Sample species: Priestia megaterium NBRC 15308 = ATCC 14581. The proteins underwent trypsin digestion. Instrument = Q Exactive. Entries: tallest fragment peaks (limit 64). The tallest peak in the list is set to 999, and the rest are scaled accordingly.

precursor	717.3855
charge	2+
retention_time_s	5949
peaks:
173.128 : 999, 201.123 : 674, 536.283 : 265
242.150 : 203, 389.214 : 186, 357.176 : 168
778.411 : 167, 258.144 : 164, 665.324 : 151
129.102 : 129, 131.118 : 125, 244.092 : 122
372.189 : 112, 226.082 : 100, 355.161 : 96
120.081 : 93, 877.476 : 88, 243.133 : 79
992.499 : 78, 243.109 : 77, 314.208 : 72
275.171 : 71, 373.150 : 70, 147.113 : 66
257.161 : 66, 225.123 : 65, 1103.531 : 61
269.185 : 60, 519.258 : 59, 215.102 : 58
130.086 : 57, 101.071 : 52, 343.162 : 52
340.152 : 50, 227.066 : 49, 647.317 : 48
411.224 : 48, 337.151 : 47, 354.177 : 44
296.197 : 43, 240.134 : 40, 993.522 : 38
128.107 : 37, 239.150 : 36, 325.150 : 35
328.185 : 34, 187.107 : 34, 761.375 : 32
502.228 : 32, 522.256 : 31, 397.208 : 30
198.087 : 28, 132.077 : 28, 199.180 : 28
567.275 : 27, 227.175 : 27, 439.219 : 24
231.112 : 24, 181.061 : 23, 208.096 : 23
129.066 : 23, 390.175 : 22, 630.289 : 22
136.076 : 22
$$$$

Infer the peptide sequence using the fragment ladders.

Given a precursor m/z of 717.3855 and a charge of 2+, the neutral mass equals 1432.756 Da.

y fragments, read from the C-terminus, starting with one water and one proton (19.018):
y1 147.113: +128.095 = K
y2 275.171: +128.058 = Q
y3 389.214: +114.043 = N
y4 536.283: +147.069 = F
y5 665.324: +129.041 = E
y6 778.411: +113.087 = L/I
y7 877.476: +99.065 = V
y8 992.499: +115.023 = D
MH+ exceeds the last y ion by 441.26, corresponding to a stretch that the mass alone does not identify

The b-ion series, read from the N-terminus, with a start of 1.007 (one proton):
b2 201.123: +200.116 = a gap that fits L/I + S, or T + V (order open)
b3 314.208: +113.085 = L/I

b 314.208 plus y 992.499 differs from the neutral mass plus two protons by 128.06 = Q

The steps fix <200.116>LQDVLEFNQK, where a mass stands for residues that they leave open. I and L are not distinguished.

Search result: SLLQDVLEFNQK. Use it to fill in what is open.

SL weighs 200.116, for the gap of 200.116.
Peptide mass: 1432.756 Da (calculated).

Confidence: 99%
Annotation: 101.071 imm(Q), 120.081 imm(F), 129.102 y1-H2O, 130.086 y1-NH3, 147.113 y1, 173.128 a2, 187.107 internal DV-CO, 199.180 internal LL-CO, 201.123 b2, 215.102 internal DV, 225.123 internal LE-H2O, 227.175 internal LL, 242.150 internal LQ, 243.109 internal NQ, 243.133 internal LE, 244.092 internal QD, 257.161 y2-H2O, 258.144 y2-NH3, 275.171 y2, 296.197 b3-H2O, 314.208 b3, 328.185 internal DVL, 343.162 internal QDV, 357.176 internal LQD, 372.189 y3-NH3, 389.214 y3, 390.175 internal FNQ, 519.258 y4-NH3, 536.283 y4, 647.317 y5-H2O, 665.324 y5, 761.375 y6-NH3, 778.411 y6, 877.476 y7, 992.499 y8, 1103.531 y9-NH3